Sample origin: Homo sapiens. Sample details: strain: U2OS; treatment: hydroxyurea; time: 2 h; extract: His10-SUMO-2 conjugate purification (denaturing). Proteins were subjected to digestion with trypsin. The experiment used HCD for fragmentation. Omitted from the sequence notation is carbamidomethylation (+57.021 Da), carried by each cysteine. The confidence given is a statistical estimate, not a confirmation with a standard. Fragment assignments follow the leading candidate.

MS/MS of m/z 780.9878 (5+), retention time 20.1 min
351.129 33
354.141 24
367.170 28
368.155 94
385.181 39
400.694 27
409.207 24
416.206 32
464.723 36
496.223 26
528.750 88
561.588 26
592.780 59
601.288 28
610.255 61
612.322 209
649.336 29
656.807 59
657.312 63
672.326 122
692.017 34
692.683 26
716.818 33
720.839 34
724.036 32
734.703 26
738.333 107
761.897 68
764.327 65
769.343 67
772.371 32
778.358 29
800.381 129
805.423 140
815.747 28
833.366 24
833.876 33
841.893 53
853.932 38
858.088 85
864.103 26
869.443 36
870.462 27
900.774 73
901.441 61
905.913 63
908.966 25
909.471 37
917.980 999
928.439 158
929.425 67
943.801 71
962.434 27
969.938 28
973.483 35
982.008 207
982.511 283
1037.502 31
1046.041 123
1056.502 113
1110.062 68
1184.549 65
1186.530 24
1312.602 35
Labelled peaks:
761.897  y13^2+
805.423  y14^2+ +S
869.443  y15^2+ +Q
917.980  y16^2+ +P
612.322  y16^3+
982.008  y17^2+ +Q
1046.041  y18^2+ +Q
1110.062  y19^2+ +Q
416.206  b3 +MQR
672.326  b5 +QQ
800.381  b6 +Q
400.694  b6^2+
928.439  b7 +Q
464.723  b7^2+
1056.502  b8 +Q
528.750  b8^2+
1184.549  b9 +Q
592.780  b9^2+
1312.602  b10 +Q
656.807  b10^2+
720.839  b11^2+ +Q
841.893  b13^2+ +NQ
905.913  b14^2+ +Q
969.938  b15^2+ +Q
908.966  y16-H2O^2+
909.471  y16-NH3^2+
973.483  y17-NH3^2+
769.343  b12-NH3^2+
833.366  b13-NH3^2+
385.181  internal QQQ
657.312  b10^2+ iso1
982.511  y17^2+ iso1
Best hit: MQRQQQQQQQQNQQQQPQSSQGTRYQTRQAVK
Confidence in the match: 90%
PTMs: none | Calculated mass: 3899.8906 Da | Mass error: +3.1 ppm | Cleavages seen: 15 of 31